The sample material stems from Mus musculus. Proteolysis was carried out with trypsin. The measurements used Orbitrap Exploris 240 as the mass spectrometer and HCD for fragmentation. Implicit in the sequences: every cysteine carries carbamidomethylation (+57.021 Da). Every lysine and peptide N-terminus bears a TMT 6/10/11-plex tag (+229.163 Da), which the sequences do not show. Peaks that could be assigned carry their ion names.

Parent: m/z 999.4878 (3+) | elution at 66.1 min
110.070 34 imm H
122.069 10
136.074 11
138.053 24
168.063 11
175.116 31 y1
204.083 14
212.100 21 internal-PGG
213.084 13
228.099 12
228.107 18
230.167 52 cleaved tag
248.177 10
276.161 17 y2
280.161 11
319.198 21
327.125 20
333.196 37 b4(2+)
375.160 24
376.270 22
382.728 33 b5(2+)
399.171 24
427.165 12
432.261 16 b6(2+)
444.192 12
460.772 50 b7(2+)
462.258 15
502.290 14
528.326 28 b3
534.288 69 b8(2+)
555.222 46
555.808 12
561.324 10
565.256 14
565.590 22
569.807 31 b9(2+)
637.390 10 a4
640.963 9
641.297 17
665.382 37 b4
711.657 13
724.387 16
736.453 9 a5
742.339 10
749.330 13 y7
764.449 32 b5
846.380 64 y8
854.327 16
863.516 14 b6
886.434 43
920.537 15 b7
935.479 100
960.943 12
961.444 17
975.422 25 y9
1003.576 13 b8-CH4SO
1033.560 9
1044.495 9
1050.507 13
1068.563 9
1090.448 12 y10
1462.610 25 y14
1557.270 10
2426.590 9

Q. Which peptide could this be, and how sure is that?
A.
  LGQHVVGM[Oxidation]APLSVGSLDDEPGGETETR (99%)

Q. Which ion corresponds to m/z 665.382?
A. The ion b4 accounts for m/z 665.382: the first 4 residues (LGQH), charge 1+.

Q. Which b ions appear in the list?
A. b3, b4, b5, b6, b7, b8 and b9.

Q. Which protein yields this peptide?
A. Elongation factor Ts, mitochondrial (Tsfm, Q9CZR8), residues 255 to 281.